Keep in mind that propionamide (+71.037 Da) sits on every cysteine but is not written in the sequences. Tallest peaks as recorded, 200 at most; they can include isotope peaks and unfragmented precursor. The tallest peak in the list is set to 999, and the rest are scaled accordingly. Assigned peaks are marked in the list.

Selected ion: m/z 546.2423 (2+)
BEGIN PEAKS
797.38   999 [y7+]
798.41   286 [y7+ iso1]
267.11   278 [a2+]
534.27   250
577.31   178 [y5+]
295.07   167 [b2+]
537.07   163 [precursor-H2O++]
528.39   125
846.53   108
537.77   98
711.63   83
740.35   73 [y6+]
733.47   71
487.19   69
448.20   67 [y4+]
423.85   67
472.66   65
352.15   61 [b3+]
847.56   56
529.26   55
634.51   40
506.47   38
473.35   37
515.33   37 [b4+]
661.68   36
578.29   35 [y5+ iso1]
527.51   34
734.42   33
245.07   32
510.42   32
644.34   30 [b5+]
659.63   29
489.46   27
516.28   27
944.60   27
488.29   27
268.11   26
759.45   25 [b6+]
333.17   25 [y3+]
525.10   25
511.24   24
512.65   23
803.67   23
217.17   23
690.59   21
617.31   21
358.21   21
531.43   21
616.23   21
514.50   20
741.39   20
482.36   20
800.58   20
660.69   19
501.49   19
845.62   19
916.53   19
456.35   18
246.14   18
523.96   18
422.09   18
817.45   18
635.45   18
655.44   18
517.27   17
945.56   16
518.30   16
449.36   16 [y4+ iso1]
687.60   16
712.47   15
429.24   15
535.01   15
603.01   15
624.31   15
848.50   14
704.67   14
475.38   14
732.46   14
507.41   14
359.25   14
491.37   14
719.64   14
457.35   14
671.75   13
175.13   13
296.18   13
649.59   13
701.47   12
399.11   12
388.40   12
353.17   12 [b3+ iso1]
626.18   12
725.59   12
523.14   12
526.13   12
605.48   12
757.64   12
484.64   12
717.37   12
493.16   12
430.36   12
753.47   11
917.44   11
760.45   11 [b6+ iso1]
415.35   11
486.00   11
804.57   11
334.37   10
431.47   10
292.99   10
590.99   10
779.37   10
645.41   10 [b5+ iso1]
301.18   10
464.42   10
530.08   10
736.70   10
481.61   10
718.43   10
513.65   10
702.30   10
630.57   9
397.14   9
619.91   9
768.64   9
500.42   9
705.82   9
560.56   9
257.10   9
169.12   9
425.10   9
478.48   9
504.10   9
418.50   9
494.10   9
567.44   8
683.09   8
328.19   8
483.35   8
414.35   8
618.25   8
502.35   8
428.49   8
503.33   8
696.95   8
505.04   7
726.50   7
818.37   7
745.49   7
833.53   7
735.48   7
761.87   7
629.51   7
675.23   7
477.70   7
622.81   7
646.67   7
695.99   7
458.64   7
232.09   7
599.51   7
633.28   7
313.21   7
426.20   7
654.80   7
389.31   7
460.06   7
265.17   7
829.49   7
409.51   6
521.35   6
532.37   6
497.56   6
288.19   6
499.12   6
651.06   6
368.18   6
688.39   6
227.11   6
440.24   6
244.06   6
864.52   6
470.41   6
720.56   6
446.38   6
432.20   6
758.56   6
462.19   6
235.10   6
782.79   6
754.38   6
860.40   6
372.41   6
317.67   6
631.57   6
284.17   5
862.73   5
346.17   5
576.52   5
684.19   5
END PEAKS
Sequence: FFGYEDTGR
Match probability: 99%
Formula: C50H66N12O16; Calculated monoisotopic mass: 1090.4720 Da; Bonds covered: 5 of 8; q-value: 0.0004

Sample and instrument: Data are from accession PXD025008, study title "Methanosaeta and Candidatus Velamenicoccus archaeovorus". Sample details: run type: fraction series; organism: Methanosaeta and Candidatus Velamenicoccus archaeovorus (enrichment culture); material: cells; medium: methanogenic medium with limonene as carbon source; fraction: gel slice 01. Digestion: trypsin. Acquired on LTQ Orbitrap Velos with CID. Fragment masses are of low resolution, good to about 0.5 m/z.